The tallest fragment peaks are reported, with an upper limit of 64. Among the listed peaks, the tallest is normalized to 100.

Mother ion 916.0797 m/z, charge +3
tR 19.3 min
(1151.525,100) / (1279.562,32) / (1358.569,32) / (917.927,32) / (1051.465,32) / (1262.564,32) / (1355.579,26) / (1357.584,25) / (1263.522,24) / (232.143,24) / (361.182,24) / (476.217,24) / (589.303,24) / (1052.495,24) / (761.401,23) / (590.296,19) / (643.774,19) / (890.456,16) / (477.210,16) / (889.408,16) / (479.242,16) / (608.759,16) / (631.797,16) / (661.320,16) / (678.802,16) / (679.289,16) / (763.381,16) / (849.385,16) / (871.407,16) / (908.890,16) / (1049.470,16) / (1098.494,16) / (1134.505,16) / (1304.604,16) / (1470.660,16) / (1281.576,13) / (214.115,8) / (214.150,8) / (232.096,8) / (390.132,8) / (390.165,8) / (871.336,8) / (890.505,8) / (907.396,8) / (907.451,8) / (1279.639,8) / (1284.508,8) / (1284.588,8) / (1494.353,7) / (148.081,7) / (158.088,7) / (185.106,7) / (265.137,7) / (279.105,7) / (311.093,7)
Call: AAAEYEKGDYDAAIQTC[Carbamidomethyl]QTAIDEGR (fairly high, 90%)
Modifications: carbamidomethylation on C17 | Elemental formula: C114H176N32O45S | Calculated monoisotopic mass: 2745.2188 Da | Observed mass: 2745.217 Da | Order taken from the database: E4-Y10, D11-A13, I14-T16, C17-A20, G24-R25
Annotated peaks: 214.115 = b3, 232.143 = y2, 361.182 = y3, 476.217 = y4, 589.303 = y5, 849.385 = b16^2+, 1049.470 = y9, 1098.494 = b10, 1355.579 = b13

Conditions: Digest: trypsin. Note that the instrument was TripleTOF 6600+.